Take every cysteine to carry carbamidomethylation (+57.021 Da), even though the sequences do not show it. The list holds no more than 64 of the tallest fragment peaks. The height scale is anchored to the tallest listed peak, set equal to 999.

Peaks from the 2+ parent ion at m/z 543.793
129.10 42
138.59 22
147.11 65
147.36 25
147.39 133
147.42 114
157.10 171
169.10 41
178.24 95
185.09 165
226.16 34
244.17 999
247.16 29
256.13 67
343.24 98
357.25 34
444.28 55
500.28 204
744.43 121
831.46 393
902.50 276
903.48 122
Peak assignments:
- y1 +K, 147.11
- y3 +PV, 343.24
- y4 +T, 444.28
- y7 +SVN, 744.43
- y8 +S, 831.46
- y9 +A, 902.50
- y10(2+) +P, 500.28
- b2 +SP, 185.09
- b3 +A, 256.13
- y1-18, 129.10
- a2, 157.10
- int. PA, 169.10
Peptide candidates:
#1 SPASSVNTPVK, 95%
Modifications: none
Chemical formula: C46H79N13O17
Calculated monoisotopic mass: 1085.5717 Da
Bonds covered: 7 of 10
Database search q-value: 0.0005
Protein match: Uncharacterized protein LOC113509034 isoform X3 (LOC113509034, A0A7E5X655)
Taxon: Trichoplusia ni
Neutral mass: 1085.571 Da

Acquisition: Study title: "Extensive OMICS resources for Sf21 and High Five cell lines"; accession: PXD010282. Species in the dataset: Spodoptera frugiperda and Trichoplusia ni. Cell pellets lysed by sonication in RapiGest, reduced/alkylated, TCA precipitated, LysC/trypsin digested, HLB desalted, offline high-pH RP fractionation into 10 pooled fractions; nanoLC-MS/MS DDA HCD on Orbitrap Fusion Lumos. Experimental condition: strain: High Five; material: cells; extract: tryptic peptides, high pH reversed-phase prefractionated; method: MaxQuant Andromeda peak list, HCD FTMS. Cleavage enzyme: trypsin. Charge deconvolution was applied to those fragments whose charge was readable.